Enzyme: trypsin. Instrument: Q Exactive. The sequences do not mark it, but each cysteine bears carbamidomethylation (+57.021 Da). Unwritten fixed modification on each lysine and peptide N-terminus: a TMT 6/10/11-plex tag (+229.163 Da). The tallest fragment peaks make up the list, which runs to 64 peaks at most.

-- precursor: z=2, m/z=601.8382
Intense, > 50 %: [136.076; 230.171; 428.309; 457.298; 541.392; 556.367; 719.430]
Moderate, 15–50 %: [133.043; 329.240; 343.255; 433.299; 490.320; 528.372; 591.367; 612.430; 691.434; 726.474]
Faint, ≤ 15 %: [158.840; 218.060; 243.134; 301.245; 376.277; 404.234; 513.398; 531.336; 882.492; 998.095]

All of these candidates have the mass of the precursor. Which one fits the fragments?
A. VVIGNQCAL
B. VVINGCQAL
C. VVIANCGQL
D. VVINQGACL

C.

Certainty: very high, 99%
Labelled peaks:
m/z 329.24: b1
m/z 428.31: b2
m/z 541.39: b3
m/z 612.43: b4
m/z 726.47: b5
m/z 243.13: y2-NH3
m/z 301.25: a1
m/z 513.40: a3
m/z 133.04: immonium C(cam)
m/z 230.17: whole tag